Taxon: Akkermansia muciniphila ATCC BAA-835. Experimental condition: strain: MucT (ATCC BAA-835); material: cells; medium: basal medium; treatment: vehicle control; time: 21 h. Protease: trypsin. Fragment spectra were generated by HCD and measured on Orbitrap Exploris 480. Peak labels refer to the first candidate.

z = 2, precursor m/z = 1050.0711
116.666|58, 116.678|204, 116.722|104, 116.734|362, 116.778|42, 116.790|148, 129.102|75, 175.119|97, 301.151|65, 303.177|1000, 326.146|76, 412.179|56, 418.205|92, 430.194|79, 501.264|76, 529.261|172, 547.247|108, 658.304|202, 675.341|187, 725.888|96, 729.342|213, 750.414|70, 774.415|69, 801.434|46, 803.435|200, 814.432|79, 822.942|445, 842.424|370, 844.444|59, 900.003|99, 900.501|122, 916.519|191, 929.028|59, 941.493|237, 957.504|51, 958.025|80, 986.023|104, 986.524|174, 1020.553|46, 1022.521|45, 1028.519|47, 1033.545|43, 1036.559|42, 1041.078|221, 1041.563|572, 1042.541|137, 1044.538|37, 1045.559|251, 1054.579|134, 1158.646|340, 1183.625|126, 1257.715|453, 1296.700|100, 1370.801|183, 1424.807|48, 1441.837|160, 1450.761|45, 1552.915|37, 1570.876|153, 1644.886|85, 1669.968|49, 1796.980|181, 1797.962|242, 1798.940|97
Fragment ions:
175.119	y1
303.177	y2
418.205	y3
547.247	y4
675.341	y5
803.435	y6
916.519	y7
1045.559	y8
1158.646	y9
1257.715	y10
1370.801	y11
1441.837	y12
1570.876	y13
900.003	y15++
957.504	y16++
986.023	y17++
301.151	b3
430.194	b4
529.261	b5
658.304	b6
729.342	b7
842.424	b8
941.493	b9
1054.579	b10
1183.625	b11
1296.700	b12
1424.807	b13
412.179	b4-H2O
1036.559	b10-H2O
501.264	a5
814.432	a8
1041.563	prec-NH3++
900.501	y15++ iso1
986.524	y17++ iso1
Proposed sequence: KGDEVEAIVLEIKKEDQR
Match probability: 99%
Molecular formula: C90H155N25O32
Calculated monoisotopic mass: 2098.1270 Da
Bonds covered: 17 of 17
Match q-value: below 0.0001
Protein: 30S ribosomal protein S1 (Amuc_0247, B2UME1)
Organism: Akkermansia muciniphila
Precursor neutral mass: 2098.128 Da
Residues whose order the peaks leave open: none